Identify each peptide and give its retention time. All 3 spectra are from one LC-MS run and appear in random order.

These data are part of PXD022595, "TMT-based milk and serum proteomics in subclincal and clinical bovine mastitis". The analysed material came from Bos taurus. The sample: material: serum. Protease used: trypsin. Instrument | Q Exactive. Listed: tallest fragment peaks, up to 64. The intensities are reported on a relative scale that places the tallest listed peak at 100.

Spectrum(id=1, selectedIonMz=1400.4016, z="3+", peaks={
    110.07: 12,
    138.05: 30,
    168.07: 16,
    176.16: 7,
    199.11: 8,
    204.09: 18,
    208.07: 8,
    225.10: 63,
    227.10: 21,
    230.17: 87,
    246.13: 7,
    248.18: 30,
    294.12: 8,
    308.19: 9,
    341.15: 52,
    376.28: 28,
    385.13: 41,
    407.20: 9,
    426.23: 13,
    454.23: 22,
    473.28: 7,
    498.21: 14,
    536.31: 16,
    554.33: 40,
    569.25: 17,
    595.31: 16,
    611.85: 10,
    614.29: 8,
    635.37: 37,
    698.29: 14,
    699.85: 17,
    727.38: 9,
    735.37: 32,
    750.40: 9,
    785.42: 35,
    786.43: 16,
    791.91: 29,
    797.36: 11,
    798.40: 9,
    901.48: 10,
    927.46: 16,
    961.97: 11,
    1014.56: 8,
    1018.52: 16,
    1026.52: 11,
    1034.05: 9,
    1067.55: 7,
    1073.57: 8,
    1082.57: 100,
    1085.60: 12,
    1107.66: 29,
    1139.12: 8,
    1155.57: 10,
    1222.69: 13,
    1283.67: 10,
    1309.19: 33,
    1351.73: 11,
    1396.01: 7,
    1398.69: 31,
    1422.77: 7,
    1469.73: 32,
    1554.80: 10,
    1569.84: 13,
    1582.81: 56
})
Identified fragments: y15++ (1082.57) | intact tag (230.17) | b2 (225.10) | b12 (1582.81) | internal PEN (341.15) | b3 (385.13) | y5++ (554.33) | y3 (635.37) | y9++ (785.42) | y19++ (1309.19) | b11++ (735.37) | b11 (1469.73) | b10 (1398.69) | y5 (1107.66) | b12++ (791.91) | y1 (376.28) | internal PE (227.10) | b5 (569.25) | b10++ (699.85) | y2 (536.31) | b16++ (1018.52) | internal PPLTAD (595.31) | b6 (698.29) | b4 (498.21) | y9 (1569.84) | y6 (1222.69) | immonium H (110.07) | b7 (797.36) | y7 (1351.73) | b15++ (961.97) | b9 (1283.67) | y6++ (611.85) | y4 (750.40) | y14++ (1034.05) | internal LPP (308.19) | internal PE-CO (199.11) | y15-H2O++ (1073.57) | y16++ (1139.12) | y8 (1422.77)
Best candidate: SHC[Carbamidomethyl]IAEVEK[TMT6plex]DAIPENLPPLTADFAEDK[TMT6plex]DVC[Carbamidomethyl]K[TMT6plex]
Match confidence: 99%
Recorded at 85.9 min

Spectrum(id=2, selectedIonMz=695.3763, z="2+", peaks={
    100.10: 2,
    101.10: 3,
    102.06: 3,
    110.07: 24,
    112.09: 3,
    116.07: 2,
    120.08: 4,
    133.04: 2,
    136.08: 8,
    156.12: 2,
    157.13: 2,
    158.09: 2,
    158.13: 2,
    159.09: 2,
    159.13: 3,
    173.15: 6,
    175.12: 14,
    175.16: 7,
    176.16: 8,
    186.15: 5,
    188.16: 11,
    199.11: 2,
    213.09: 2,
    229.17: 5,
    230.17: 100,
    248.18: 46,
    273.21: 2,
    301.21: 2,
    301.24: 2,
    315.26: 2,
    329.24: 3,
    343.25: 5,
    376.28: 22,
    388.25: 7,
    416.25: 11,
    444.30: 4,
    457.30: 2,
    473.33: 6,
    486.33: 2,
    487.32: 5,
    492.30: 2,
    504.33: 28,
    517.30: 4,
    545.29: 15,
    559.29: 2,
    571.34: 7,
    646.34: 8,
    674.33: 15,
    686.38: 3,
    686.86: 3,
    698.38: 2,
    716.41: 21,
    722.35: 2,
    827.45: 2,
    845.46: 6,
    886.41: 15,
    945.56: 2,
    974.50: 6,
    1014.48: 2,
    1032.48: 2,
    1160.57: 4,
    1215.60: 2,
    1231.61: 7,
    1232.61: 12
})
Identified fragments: intact tag (230.17) | y2 (504.33) | y1 (376.28) | y4 (716.41) | b2 (545.29) | b3 (674.33) | b5 (886.41) | b1 (416.25) | a3 (646.34) | a1 (388.25) | y6 (974.50) | y5 (845.46) | a2 (517.30) | immonium E (102.06) | p-NH3++ (686.86) | y5-H2O (827.45) | y2-H2O (486.33) | immonium W (159.09) | b6 (1014.48)
Best candidate: [TMT6plex]-WEEPN[Deamidated]QK[TMT6plex]
Match confidence: 98%
Recorded at 62.4 min

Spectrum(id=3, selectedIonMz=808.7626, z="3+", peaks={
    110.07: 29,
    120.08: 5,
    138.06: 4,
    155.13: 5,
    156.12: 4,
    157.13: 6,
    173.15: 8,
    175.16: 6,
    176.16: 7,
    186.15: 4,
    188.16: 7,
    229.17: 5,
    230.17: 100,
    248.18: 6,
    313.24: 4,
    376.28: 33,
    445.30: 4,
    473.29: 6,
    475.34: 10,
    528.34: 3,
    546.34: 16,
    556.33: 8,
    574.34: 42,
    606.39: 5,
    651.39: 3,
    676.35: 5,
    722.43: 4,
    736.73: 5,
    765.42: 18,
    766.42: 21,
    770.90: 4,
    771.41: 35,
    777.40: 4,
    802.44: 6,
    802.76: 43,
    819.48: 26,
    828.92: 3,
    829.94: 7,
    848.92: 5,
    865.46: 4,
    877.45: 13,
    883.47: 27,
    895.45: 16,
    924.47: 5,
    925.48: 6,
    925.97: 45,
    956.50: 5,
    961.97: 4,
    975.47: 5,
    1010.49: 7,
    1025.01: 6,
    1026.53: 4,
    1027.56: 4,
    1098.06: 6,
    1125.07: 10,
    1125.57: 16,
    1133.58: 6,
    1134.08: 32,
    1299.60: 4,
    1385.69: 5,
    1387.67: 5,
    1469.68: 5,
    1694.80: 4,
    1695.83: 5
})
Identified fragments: intact tag (230.17) | y12++ (925.97) | p-H2O+++ (802.76) | b3 (574.34) | y9++ (771.41) | y1 (376.28) | b6 (883.47) | y4 (766.42) | b10++ (765.42) | y5 (895.45) | a3 (546.34) | y11++ (877.45) | y2 (475.34) | b3-H2O (556.33) | b11++ (829.94) | y6 (1010.49) | internal K[TMT6plex]D (473.29) | b14++ (1025.01) | b13++ (975.47) | y3 (606.39) | internal SK[TMT6plex] (445.30) | b6-H2O (865.46) | y10++ (828.92)
Best candidate: ESK[TMT6plex]PPDSSK[TMT6plex]DEC[Carbamidomethyl]MVK[TMT6plex]
Match confidence: 99%
Recorded at 53.9 min